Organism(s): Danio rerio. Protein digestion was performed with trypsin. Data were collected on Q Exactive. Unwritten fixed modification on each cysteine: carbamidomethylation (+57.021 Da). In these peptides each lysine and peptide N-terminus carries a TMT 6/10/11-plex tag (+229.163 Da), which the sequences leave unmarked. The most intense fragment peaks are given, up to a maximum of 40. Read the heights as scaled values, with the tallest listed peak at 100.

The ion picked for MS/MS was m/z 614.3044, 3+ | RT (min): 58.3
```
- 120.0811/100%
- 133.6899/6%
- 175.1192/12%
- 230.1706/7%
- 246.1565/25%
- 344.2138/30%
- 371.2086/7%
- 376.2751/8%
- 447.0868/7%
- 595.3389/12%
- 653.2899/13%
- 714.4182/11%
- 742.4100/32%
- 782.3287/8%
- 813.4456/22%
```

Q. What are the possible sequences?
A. NPPGFAFVEYEDAR
Reliability: 0.99

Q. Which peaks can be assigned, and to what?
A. {"immonium F": 120.0811, "y(1)": 175.1192, "whole tag": 230.1706, "y(2)": 246.1565, "b(1)": 344.2138, "b(4)": 595.3389, "y(5)": 653.2899, "a(5)": 714.4182, "b(5)": 742.4100, "y(6)": 782.3287, "b(6)": 813.4456}

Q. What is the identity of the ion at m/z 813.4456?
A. The ion at m/z 813.4456 is b(6), corresponding to the first 6 residues (NPPGFA), charge 1+.

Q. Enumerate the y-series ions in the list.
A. y1, y2, y5 and y6.

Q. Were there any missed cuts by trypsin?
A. Zero.

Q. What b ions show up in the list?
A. b1, b4, b5 and b6.